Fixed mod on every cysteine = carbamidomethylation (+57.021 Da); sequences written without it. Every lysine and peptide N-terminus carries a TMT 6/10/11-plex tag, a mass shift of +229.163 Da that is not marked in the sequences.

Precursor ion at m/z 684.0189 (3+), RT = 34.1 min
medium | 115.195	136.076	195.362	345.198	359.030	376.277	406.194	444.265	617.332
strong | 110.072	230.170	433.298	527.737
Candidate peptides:
  DVHDDQDYLSSLGK: 0.90
Chemical formula: C83[13C]8H142N20[15N]2O31 | Monoisotopic mass: 2049.0420 Da | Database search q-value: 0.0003 | From protein: Flotillin-1b isoform X1 (flot1b, A0AC58HF97)
Assigned peaks: 110.07 (H immonium); 136.08 (Y immonium); 230.17 (cleaved tag); 345.20 (b1); 376.28 (y1); 406.19 (b5²⁺); 433.30 (y2); 444.27 (b2); 527.74 (b7²⁺)

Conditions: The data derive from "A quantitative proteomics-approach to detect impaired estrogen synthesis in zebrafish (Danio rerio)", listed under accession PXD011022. This one is from Danio rerio. Sample details: material: testis; time: 21 days exposure. Digestion enzyme: trypsin. The spectra were recorded on Q Exactive.